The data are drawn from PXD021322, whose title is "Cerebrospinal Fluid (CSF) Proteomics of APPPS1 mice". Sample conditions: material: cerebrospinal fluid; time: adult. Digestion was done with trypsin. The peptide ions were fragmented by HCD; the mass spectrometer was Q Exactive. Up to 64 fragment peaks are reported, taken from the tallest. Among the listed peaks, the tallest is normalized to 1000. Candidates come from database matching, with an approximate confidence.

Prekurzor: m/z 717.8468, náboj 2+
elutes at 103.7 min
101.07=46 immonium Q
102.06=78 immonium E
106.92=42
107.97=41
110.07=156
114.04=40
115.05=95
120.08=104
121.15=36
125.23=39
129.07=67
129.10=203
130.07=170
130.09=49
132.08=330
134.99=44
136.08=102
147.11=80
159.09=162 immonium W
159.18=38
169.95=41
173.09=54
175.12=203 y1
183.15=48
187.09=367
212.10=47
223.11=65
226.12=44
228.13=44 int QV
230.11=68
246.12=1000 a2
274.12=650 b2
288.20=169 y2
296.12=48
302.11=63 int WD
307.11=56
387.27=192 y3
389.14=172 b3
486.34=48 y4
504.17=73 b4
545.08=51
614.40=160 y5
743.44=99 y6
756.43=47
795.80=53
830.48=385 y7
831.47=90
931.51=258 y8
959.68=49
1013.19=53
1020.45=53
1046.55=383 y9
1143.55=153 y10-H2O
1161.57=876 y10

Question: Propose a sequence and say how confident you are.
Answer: SWDDTSEQVVLR, 0.99